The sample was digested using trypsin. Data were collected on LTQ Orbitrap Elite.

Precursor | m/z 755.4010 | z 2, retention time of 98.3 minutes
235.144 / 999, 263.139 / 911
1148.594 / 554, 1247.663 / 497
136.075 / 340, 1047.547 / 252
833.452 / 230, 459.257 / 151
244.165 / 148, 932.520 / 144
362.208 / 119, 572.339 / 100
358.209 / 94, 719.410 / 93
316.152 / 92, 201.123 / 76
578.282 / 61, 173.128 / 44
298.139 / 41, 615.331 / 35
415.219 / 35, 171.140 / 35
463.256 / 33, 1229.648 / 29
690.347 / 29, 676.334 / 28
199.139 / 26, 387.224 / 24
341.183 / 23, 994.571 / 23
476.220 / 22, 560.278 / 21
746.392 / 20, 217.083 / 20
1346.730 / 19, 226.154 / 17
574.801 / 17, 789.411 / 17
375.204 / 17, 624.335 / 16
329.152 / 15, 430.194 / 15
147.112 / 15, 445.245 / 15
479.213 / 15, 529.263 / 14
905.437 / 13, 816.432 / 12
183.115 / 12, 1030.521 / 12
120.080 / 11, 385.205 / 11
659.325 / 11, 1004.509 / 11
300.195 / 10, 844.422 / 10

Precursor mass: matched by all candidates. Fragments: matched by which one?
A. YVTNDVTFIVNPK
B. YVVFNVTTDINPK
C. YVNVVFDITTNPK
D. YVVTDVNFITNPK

Choice D, YVVTDVNFITNPK.

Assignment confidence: firm
Peak assignments:
120.080,F immonium
136.075,Y immonium
147.112,y(1)
173.128,int. VT-CO
201.123,int. VT
217.083,int. TD
226.154,y(2)-H2O
235.144,a(2)
244.165,y(2)
263.139,b(2)
298.139,int. VTD-H2O
316.152,int. VTD
341.183,y(3)-NH3
358.209,y(3)
362.208,b(3)
375.204,int. NFI
415.219,int. VVTD
430.194,int. TDVN
445.245,b(4)-H2O
459.257,y(4)
463.256,b(4)
572.339,y(5)
574.801,y(10)^2
578.282,b(5)
615.331,y(11)-H2O^2
624.335,y(11)^2
719.410,y(6)
746.392,parent-H2O^2
816.432,y(7)-NH3
833.452,y(7)
932.520,y(8)
1030.521,y(9)-NH3
1047.547,y(9)
1148.594,y(10)
1229.648,y(11)-H2O
1247.663,y(11)
1346.730,y(12)